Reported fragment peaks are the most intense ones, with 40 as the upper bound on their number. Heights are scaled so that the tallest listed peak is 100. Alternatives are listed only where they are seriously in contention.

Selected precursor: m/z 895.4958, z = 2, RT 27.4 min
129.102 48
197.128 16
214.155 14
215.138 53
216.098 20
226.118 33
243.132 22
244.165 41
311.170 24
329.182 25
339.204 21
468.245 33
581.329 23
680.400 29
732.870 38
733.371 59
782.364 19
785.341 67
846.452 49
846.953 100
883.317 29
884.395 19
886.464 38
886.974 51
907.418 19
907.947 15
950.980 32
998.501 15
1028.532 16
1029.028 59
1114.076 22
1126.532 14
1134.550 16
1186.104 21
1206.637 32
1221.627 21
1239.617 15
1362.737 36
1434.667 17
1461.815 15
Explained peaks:
m/z 1206.64: y10
m/z 1362.74: y12 +GV
m/z 1461.82: y13 +V
m/z 216.10: b2 +QS
m/z 329.18: b3 +I
m/z 129.10: y1-H2O
m/z 311.17: b3-H2O
m/z 468.25: b5-NH3
m/z 886.97: p-NH3(2+)
Sequences that fit:
* QSIVGVNQYVNLAEKK	strong
PTMs: none; Monoisotopic mass: 1788.9734 Da; Share of listed intensity explained: 23%; Backbone bonds with an ion: 4 of 15; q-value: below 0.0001; Species: Akkermansia muciniphila

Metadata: Material from Akkermansia muciniphila ATCC BAA-835 was analysed. Sample conditions: strain: MucT (ATCC BAA-835); material: cells; medium: basal medium; treatment: vehicle control; time: 21 h. The peptides result from digestion with trypsin. Instrument: Orbitrap Exploris 480; fragmentation: HCD.